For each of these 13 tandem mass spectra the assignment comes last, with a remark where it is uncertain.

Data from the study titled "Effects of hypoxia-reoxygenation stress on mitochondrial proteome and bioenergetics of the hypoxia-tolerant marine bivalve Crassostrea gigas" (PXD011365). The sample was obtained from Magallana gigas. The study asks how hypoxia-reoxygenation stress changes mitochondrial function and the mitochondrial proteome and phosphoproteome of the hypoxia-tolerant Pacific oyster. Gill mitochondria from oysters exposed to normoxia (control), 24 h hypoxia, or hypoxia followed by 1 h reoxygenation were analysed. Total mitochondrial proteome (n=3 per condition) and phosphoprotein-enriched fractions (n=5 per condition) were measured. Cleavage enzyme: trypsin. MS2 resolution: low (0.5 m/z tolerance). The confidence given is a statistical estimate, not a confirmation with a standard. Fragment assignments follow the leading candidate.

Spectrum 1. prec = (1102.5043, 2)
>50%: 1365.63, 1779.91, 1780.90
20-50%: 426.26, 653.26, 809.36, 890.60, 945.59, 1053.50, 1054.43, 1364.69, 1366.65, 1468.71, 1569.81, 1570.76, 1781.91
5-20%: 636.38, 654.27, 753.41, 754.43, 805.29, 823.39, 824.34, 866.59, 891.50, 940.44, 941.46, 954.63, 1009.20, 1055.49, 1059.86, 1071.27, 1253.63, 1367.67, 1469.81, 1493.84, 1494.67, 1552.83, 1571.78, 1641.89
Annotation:
y5 653.26
y7 809.36
y8 940.44
y9 1053.50
y12 1364.69
y13 1493.84
b8-17 823.39
y5 isotope 654.27
Peptide candidates:
- STGGNFFEPTILMGVTDDM(+15.99)R - strong, 85%
Chemical formula: C94H146N24O33S2; Precursor mass error: +0.7 ppm; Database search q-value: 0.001

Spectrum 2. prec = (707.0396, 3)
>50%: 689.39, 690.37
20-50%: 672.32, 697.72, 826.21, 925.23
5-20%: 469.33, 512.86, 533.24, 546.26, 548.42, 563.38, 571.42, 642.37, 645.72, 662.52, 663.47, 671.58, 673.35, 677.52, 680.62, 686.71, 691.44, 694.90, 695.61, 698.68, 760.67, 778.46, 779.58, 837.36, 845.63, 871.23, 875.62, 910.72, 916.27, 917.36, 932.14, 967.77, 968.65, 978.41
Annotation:
y7 663.47
y8 778.46
y16^2 826.21
y17^2 875.62
y18^2 925.23
b5 469.33
b11^2 571.42
b13^2 671.58
b6-18 548.42
b10-18^2 512.86
b18-18^2 871.23
b13-18^2 or b7-18 662.52
y8 isotope 779.58
Peptide candidates:
- NGVVVPNSQFVSIDGSTGTLK - strong, 90%
Chemical formula: C92H151N25O32; Precursor mass error: +0.6 ppm; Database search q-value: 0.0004

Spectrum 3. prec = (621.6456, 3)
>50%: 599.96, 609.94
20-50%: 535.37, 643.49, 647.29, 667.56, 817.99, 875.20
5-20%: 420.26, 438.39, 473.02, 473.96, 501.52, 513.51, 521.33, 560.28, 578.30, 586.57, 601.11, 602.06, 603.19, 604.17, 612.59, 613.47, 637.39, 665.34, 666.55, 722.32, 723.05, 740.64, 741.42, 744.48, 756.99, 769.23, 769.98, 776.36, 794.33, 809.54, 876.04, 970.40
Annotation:
y4 420.26
y5 521.33
y6 578.30
y7 665.34
y8 794.33
y15^2 817.99
y16^2 875.20
b8 970.40
b9^2 535.37
b10^2 599.96
b11^2 643.49
b13^2 722.32
y6-18 560.28
y7-18 647.29
Peptide candidates:
- NLYHLLTDVESGTSTGR - very strong, 99%
Chemical formula: C79H127N23O29; Precursor mass error: -1.1 ppm; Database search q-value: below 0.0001

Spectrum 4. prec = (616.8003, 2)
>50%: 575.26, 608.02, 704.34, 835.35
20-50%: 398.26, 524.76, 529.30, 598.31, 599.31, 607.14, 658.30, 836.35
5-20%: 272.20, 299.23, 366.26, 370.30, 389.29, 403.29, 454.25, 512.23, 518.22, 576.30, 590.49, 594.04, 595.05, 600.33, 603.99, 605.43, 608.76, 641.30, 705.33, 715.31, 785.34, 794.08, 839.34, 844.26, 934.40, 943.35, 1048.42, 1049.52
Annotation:
y3 389.29
y4 518.22
y5 575.26
y6 704.34
y7 835.35
y8 934.40
y9 1048.42
y9^2 524.76
b3 299.23
b4 398.26
b5 529.30
b6 658.30
b7 715.31
b8 844.26
b9 943.35
y2-18 272.20
b5-17 512.23
b6-17 641.30
a4 370.30
p-18^2 608.02
p-17^2 608.76
y5 isotope 576.30
y6 isotope 705.33
y7 isotope 836.35
y9 isotope 1049.52
Peptide candidates:
- ALNVMEGEVDR - very strong, 99%
Chemical formula: C50H85N15O19S; Precursor mass error: -0.5 ppm; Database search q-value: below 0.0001

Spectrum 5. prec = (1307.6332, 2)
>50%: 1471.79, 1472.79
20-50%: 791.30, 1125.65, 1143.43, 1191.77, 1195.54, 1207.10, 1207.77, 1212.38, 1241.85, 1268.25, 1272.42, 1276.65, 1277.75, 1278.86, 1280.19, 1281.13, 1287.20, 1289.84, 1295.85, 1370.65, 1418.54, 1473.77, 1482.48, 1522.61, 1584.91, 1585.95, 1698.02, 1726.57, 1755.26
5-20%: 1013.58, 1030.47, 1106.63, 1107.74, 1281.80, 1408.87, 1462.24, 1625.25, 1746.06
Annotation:
y6 791.30
y9 1106.63
y10 1207.77
y11 1370.65
y12 1471.79
y13 1584.91
y14 1698.02
b9 1030.47
b10 1143.43
b9-17 1013.58
b10-18 1125.65
y12 isotope 1472.79
y13 isotope 1585.95
Peptide candidates:
- DNDVSEEQLITYTDTVLQLFDR - strong, 90%
Chemical formula: C113H176N28O43; Precursor mass error: +2.8 ppm; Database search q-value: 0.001

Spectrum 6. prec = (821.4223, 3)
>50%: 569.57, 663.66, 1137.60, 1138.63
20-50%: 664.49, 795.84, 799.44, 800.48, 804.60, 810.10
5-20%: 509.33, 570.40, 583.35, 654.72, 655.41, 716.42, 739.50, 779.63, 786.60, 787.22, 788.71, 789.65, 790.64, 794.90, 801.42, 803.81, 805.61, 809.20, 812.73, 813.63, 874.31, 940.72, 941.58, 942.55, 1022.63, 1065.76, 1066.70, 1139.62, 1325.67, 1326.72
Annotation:
y5 583.35
y7 739.50
y9 941.58
y11 1137.60
y11^2 569.57
y17^2 874.31
b7 716.42
b13 1325.67
b13^2 663.66
b19^2 940.72
b21^2 1065.76
b8-18 799.44
b16-18^2 795.84
b8-18 isotope 800.48
y9 isotope 942.55
y11 isotope 1138.63
Peptide candidates:
- APLAEYATPPSNLPVSDGVYSSVK - weak, 60%

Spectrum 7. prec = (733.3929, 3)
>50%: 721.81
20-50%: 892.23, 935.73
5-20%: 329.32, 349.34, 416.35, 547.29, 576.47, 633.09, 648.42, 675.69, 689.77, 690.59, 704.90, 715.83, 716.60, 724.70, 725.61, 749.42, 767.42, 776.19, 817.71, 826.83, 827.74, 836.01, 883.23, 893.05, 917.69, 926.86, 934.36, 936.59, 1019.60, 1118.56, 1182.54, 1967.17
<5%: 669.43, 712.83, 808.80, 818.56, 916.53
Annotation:
y3 329.32
y4 416.35
y5 547.29
y6 648.42
y7 749.42
y9 934.36
b6 675.69
b11^2 633.09
b12^2 689.77
b13^2 725.61
b14^2 776.19
b15^2 826.83
b16^2 892.23
b17^2 935.73
b18 1967.17
y9-18 916.53
y13-18^2 704.90
b15-18^2 817.71
b16-18^2 883.23
b14-18^2 or b14-17^2 767.42
Peptide candidates:
- VILLHVPESYINATTMSPGR - very strong, 99%
Chemical formula: C98H160N26O29S; Precursor mass error: +0.2 ppm; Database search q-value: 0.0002

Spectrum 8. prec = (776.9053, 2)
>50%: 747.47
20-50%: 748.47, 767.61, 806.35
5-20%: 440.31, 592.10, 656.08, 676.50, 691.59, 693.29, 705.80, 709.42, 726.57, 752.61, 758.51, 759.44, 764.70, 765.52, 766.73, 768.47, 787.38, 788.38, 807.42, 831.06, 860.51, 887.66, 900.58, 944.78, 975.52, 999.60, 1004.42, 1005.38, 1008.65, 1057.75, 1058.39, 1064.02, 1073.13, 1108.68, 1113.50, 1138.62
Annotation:
y4 440.31
y7 747.47
y8 860.51
y9 975.52
y10 1138.62
y13^2 726.57
b6 693.29
b7 806.35
b10 1113.50
b7-18 788.38
y7 isotope 748.47
b7 isotope 807.42
Peptide candidates:
- TPTDYDLPPLPAPR - strong, 90%
Chemical formula: C71H109N17O22; Precursor mass error: +1.8 ppm; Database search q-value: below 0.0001

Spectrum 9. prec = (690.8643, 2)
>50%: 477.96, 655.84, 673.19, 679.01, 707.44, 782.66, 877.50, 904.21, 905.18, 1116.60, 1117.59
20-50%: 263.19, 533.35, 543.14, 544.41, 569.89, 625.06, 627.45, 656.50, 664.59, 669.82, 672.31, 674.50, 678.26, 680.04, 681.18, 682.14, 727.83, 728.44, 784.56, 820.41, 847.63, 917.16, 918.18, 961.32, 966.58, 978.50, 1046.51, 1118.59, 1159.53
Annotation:
y5 544.41
y6 707.44
y8 877.50
y9 978.50
y10^2 569.89
b5-18 543.14
b9-18 1046.51
b10-18 1159.53
a5 533.35
y7 or b7-17 820.41
p-18^2 682.14
Peptide candidates:
- ELC(+57.02)TGLYNLLGK - very strong, 99%
Chemical formula: C61H101N15O19S; Precursor mass error: +1.6 ppm; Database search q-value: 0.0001

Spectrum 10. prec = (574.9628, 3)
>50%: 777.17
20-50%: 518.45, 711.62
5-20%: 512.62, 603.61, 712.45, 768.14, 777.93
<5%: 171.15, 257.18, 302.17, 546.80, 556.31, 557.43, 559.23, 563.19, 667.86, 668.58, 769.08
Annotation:
y10^2 603.61
y11^2 667.86
y12^2 711.62
y13^2 777.17
y14^3 556.31
b2 171.15
b3 302.17
y13-18^2 768.14
b5 or y13^3 518.45
Peptide candidates:
- GLMSELDQAVQKFEK - strong, 90%
Chemical formula: C75H123N19O25S; Precursor mass error: +0.4 ppm; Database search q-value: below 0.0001

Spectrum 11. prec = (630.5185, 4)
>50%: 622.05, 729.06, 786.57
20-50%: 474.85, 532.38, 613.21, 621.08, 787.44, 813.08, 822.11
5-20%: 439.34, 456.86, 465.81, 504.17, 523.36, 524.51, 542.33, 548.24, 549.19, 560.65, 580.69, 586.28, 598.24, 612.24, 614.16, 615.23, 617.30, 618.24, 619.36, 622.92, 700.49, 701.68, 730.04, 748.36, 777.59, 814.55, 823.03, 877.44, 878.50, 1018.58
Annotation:
y13^2 700.49
y14^2 729.06
y16^2 822.11
b4 504.17
b6 748.36
b7^2 439.34
b8^2 474.85
b9^2 532.38
b10^2 560.65
y15^2 or y7 786.57
b7 or y17-18^2 877.44
Peptide candidates:
- SREMEDEADGGDEVVNSDDHKGK - strong, 90%
Chemical formula: C98H155N31O45S; Precursor mass error: -2.6 ppm; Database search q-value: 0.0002

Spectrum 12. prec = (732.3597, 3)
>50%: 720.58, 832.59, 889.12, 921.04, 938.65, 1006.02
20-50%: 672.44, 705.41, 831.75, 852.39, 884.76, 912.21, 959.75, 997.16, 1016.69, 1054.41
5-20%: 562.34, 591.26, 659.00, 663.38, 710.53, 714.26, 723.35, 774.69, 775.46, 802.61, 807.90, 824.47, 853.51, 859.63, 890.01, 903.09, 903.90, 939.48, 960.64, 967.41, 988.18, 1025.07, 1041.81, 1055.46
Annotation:
y5 591.26
y6 705.41
y7 852.39
y8 967.41
y9 1054.41
y17^2 921.04
y19^2 1006.02
b14^2 672.44
b18^2 903.90
b20^2 1025.07
b12-18^2 562.34
b14-18^2 663.38
y9 isotope 1055.46
Peptide candidates:
- LAGLSFDHAASASDFNTTIEK - very strong, 99%
Chemical formula: C96H147N25O34; Precursor mass error: +1.4 ppm; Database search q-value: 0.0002

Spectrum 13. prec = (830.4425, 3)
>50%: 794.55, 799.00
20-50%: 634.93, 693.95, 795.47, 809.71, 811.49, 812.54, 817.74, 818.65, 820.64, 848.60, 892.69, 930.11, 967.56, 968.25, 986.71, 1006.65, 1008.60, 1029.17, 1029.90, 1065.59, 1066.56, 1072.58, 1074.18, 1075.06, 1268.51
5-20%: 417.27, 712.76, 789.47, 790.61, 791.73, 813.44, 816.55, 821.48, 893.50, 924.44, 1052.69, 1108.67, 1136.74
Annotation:
y6 794.55
y8 1008.60
y9 1065.59
b13^2 712.76
b15^2 799.00
b20^2 1108.67
b16^2 or y15-18^2 848.60
y6 isotope 795.47
y9 isotope 1066.56
Peptide candidates:
- LNHAVQIVGYDLTGDVPFYIVR - weak, 60%